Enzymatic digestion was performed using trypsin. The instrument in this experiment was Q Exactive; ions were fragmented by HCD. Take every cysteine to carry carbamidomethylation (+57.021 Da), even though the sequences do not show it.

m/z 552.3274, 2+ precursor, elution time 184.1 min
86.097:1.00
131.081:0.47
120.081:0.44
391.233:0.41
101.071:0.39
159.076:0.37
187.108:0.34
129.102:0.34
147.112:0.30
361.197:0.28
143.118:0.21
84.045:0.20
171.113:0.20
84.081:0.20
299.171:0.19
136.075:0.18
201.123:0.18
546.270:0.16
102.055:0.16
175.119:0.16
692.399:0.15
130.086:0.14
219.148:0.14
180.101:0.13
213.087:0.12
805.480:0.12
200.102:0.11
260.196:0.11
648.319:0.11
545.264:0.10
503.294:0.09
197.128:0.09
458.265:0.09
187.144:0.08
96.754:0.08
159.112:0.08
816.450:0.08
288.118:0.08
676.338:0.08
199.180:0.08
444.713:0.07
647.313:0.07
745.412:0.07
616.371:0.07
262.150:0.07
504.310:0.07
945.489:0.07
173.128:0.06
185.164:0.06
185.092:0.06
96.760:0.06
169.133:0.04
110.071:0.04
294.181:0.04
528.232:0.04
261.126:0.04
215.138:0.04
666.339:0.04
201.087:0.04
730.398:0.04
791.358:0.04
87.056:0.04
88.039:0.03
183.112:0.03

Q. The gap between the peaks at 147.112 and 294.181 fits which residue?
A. The match is phenylalanine (F): gap 147.069, residue mass 147.068.

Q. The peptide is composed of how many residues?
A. Residues: 10.

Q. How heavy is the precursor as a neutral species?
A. 1102.640 Da, from (m/z − 1.00728) × 2.

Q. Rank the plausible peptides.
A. VAQLTSIPFK
Probability correct: 99%
Other possibilities: n/a

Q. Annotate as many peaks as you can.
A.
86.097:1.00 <L/I immonium>
131.081:0.47 <unknown>
120.081:0.44 <F immonium>
391.233:0.41 <y3>
101.071:0.39 <Q immonium>
159.076:0.37 <unknown>
187.108:0.34 <unknown>
129.102:0.34 <y1-18>
147.112:0.30 <y1>
361.197:0.28 <unknown>
143.118:0.21 <a2>
84.045:0.20 <Q-17 immonium>
171.113:0.20 <b2>
84.081:0.20 <K-17 immonium>
299.171:0.19 <b3>
136.075:0.18 <unknown>
201.123:0.18 <unknown>
546.270:0.16 <unknown>
102.055:0.16 <unknown>
175.119:0.16 <unknown>
692.399:0.15 <y6>
130.086:0.14 <y1-17>
219.148:0.14 <unknown>
180.101:0.13 <unknown>
213.087:0.12 <unknown>
805.480:0.12 <y7>
200.102:0.11 <unknown>
260.196:0.11 <unknown>
648.319:0.11 <unknown>
545.264:0.10 <unknown>
503.294:0.09 <unknown>
197.128:0.09 <unknown>
458.265:0.09 <y8-18^2+>
187.144:0.08 <unknown>
96.754:0.08 <unknown>
159.112:0.08 <unknown>
816.450:0.08 <unknown>
288.118:0.08 <unknown>
676.338:0.08 <unknown>
199.180:0.08 <unknown>
444.713:0.07 <unknown>
647.313:0.07 <unknown>
745.412:0.07 <unknown>
616.371:0.07 <unknown>
262.150:0.07 <unknown>
504.310:0.07 <unknown>
945.489:0.07 <unknown>
173.128:0.06 <unknown>
185.164:0.06 <unknown>
185.092:0.06 <unknown>
96.760:0.06 <unknown>
169.133:0.04 <unknown>
110.071:0.04 <unknown>
294.181:0.04 <y2>
528.232:0.04 <unknown>
261.126:0.04 <unknown>
215.138:0.04 <unknown>
666.339:0.04 <unknown>
201.087:0.04 <unknown>
730.398:0.04 <unknown>
791.358:0.04 <unknown>
87.056:0.04 <unknown>
88.039:0.03 <unknown>
183.112:0.03 <unknown>

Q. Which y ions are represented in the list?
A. y1, y2, y3, y6 and y7.

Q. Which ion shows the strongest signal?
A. The annotation at m/z 86.097 is L/I immonium, which stands for the immonium ion of leucine or isoleucine.

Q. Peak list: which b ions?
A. b2 and b3.